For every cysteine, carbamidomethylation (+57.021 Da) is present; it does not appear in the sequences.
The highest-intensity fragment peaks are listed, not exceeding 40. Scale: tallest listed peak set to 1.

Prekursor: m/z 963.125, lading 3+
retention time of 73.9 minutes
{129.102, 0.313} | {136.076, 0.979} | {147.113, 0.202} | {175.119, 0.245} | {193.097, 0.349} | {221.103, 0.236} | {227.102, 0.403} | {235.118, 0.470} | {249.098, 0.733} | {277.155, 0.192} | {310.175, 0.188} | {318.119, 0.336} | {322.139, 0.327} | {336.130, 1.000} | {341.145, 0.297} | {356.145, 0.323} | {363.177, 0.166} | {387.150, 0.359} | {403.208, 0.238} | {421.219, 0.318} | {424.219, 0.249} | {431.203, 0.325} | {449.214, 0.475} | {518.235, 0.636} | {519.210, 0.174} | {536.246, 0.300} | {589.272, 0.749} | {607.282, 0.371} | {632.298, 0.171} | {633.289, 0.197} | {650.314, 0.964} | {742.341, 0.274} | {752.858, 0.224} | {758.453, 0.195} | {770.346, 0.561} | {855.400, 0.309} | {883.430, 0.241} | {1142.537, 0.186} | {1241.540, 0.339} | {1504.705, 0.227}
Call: no peptide assigned
Measured neutral mass: 2886.353 Da

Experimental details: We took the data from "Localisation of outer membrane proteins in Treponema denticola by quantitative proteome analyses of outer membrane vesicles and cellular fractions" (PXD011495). The material is from Treponema denticola ATCC 35405. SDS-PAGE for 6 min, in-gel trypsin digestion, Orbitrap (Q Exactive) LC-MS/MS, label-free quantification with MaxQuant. Experimental condition: strain: ATCC 35405. The enzyme used for digestion was trypsin. MS used: Q Exactive.